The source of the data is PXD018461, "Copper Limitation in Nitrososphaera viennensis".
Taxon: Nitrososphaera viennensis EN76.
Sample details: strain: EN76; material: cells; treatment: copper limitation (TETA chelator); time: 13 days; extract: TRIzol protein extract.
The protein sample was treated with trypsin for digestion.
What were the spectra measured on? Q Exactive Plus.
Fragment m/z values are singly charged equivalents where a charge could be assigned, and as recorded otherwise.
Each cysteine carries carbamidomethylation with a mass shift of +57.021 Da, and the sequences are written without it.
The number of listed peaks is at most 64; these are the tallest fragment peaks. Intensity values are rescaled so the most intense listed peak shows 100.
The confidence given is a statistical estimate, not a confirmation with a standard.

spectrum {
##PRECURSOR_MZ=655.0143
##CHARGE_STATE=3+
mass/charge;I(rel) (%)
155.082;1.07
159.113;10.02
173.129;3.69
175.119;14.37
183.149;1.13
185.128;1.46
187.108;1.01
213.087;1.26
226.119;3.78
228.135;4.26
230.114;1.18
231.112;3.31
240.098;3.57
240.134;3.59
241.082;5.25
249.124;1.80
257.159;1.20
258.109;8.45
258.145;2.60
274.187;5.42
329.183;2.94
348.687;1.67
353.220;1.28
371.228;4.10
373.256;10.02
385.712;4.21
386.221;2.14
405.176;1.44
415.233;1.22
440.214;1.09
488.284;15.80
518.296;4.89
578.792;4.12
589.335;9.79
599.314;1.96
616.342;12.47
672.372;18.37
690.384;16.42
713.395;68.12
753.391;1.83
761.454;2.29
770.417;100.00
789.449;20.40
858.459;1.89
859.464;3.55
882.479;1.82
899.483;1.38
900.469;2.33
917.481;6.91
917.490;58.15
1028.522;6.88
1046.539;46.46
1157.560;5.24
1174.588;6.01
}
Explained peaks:
- 155.08: internal GP
- 175.12: y1
- 226.12: internal PQ
- 228.14: internal VQ
- 230.11: internal QE-CO
- 240.10: internal QE-H2O
- 240.13: b2-H2O
- 257.16: y2-NH3
- 258.11: internal QE
- 258.15: b2
- 274.19: y2
- 329.18: internal TVQ
- 348.69: y6-NH3^2+
- 353.22: b3-H2O
- 371.23: b3
- 373.26: y3
- 385.71: y7^2+
- 386.22: b7-H2O^2+
- 405.18: internal QEF
- 440.21: internal PQDV
- 488.28: y4
- 518.30: b4
- 578.79: y10-H2O^2+
- 589.34: b5
- 599.31: y5-NH3
- 616.34: y5
- 672.37: b6-H2O
- 690.38: b6
- 713.40: y6
- 753.39: y7-NH3
- 761.45: a7
- 770.42: y7
- 789.45: b7
- 917.48: y8
- 1157.56: y10-NH3
- 1174.59: y10
Leading candidate: KELFATVQEFGPQDVVR [99%]
PTMs: none
Monoisotopic mass: 1962.0211 Da
Mass error: -0.0 ppm
Backbone bonds with an ion: 14 of 16
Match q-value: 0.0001
Species: Nitrososphaera viennensis
Order not shown by the fragments: K1-E2, Q8-E9